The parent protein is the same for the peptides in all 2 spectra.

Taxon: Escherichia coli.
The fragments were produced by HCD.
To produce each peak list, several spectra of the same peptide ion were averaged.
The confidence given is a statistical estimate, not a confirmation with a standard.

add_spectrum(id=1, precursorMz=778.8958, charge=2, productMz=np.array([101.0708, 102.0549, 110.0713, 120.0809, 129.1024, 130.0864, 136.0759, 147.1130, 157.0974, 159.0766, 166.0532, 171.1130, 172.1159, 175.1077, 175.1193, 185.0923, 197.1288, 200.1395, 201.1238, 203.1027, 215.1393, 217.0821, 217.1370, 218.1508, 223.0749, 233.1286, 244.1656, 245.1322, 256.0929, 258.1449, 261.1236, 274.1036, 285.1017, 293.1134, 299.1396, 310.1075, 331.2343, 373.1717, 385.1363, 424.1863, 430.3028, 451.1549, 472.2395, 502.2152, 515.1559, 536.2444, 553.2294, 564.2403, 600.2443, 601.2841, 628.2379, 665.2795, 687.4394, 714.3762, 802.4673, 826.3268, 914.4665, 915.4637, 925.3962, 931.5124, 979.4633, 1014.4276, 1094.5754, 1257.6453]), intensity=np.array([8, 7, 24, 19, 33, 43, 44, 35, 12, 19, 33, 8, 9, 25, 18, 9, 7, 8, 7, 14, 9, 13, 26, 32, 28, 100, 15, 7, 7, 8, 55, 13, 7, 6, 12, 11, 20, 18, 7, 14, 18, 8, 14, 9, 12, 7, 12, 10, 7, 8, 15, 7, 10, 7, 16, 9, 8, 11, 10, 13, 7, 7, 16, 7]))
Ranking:
#1 TTPYYEN[Deamidated]SAVVIAK, 0.99
Assigned peaks:
m/z 102.0549: Imm-E
m/z 129.1024: y1-H2O+
m/z 130.0864: y1-NH3+
m/z 136.0759: Imm-Y
m/z 147.1130: y1+
m/z 175.1077: a2+
m/z 185.0923: b2-H2O+
m/z 200.1395: y2-H2O+
m/z 201.1238: y2-NH3+
m/z 203.1027: b2+
m/z 218.1508: y2+
m/z 256.0929: N[Deamidated]SA-H2O internal
m/z 258.1449: SAV internal
m/z 274.1036: N[Deamidated]SA internal
m/z 331.2343: y3+
m/z 373.1717: N[Deamidated]SAV internal
m/z 424.1863: PYY internal
m/z 430.3028: y4+
m/z 553.2294: PYYE internal
m/z 687.4394: y7+
m/z 802.4673: y8+
m/z 931.5124: y9+
m/z 1094.5754: y10+
m/z 1257.6453: y11+

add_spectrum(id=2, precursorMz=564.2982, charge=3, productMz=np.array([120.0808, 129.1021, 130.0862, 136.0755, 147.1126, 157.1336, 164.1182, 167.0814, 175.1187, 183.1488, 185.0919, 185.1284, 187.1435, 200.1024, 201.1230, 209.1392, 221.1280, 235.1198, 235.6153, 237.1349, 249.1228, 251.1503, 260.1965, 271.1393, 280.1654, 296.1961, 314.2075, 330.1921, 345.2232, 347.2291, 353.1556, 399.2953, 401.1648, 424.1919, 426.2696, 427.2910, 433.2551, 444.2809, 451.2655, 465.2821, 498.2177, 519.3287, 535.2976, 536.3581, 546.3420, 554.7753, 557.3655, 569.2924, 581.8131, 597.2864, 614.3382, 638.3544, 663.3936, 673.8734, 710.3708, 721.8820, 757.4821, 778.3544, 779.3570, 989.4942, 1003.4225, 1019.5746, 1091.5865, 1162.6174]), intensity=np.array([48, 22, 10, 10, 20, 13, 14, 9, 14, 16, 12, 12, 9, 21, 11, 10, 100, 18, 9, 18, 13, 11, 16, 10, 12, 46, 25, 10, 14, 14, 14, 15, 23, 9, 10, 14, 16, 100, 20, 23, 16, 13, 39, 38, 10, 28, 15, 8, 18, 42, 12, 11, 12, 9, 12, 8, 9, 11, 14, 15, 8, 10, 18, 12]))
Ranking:
#1 TFTNHAFDSLIPSLK, 0.99
Assigned peaks:
m/z 120.0808: Imm-F
m/z 129.1021: y1-H2O+
m/z 130.0862: y1-NH3+
m/z 147.1126: y1+
m/z 221.1280: a2+
m/z 249.1228: b2+
m/z 260.1965: y2+
m/z 296.1961: SLI-H2O internal
m/z 314.2075: SLI internal
m/z 347.2291: y3+
m/z 353.1556: TNH internal
m/z 424.1919: TNHA internal
m/z 426.2696: y4-H2O+
m/z 444.2809: y4+
m/z 557.3655: y5+
m/z 614.3382: y11++
m/z 721.8820: y13++
m/z 757.4821: y7+
m/z 1003.4225: b9-H2O+
m/z 1019.5746: y9+

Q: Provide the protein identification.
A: ABC transporter arginine-binding protein 1 (artJ, P30860).

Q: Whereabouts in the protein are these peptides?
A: TFTNHAFDSLIPSLK (63-77), TTPYYENSAVVIAK (101-114).

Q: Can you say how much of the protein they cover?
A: 29 of 243 amino acid residues (12%).